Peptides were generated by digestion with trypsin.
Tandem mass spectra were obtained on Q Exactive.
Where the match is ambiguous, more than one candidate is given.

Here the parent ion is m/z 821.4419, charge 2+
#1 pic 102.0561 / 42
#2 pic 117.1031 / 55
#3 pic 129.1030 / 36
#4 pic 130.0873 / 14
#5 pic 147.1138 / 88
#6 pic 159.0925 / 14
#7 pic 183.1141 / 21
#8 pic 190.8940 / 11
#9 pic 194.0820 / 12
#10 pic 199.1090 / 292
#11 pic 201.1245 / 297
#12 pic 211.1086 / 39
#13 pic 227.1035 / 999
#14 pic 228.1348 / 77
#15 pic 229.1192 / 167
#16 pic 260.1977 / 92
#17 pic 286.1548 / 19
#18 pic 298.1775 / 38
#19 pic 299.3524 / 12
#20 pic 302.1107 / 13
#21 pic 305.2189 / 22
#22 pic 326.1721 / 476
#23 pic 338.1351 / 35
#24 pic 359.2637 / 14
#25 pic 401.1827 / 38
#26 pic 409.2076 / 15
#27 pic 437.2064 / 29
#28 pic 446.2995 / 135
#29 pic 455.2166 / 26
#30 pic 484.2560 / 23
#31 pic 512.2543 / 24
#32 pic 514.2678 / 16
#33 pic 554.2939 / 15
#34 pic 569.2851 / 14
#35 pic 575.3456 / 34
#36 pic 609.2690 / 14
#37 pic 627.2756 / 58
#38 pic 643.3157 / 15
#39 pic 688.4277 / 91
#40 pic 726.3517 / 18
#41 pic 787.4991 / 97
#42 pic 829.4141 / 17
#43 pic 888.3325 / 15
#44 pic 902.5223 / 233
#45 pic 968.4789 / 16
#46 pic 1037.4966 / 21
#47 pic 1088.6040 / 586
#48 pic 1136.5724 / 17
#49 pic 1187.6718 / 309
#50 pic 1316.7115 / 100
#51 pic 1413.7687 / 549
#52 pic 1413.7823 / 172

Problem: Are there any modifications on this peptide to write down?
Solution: Yes, it bears deamidation on Q2.

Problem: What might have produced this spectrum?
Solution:
#1 VQ[Deamidated]PEVWDVLESVIK	98%

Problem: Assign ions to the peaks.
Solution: 102.0561 (E immonium); 129.1030 (y1-18); 130.0873 (y1-17); 147.1138 (y1); 159.0925 (W immonium); 199.1090 (internal-Q[Deamidated]P-28); 201.1245 (a2); 211.1086 (b2-18); 227.1035 (internal-Q[Deamidated]P); 229.1192 (b2); 260.1977 (y2); 286.1548 (internal-VW); 298.1775 (a3); 326.1721 (b3); 359.2637 (y3); 401.1827 (internal-VWD); 437.2064 (b4-18); 446.2995 (y4); 455.2166 (b4); 512.2543 (internal-PEVW); 514.2678 (internal-WDVL); 575.3456 (y5); 627.2756 (internal-PEVWD); 688.4277 (y6); 726.3517 (internal-PEVWDV); 787.4991 (y7); 902.5223 (y8); 1088.6040 (y9); 1187.6718 (y10); 1316.7115 (y11); 1413.7687 (y12)

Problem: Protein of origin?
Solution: DNA-directed RNA polymerase subunit beta' (rpoC, P37871), residues 393 to 406.

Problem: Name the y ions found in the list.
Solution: y1, y2, y3, y4, y5, y6, y7, y8, y9, y10, y11 and y12.

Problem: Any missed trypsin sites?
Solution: No site was missed.

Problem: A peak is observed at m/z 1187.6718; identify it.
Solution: m/z 1187.6718 is assigned as y10, that is, the last 10 residues (VWDVLESVIK), charge 1+.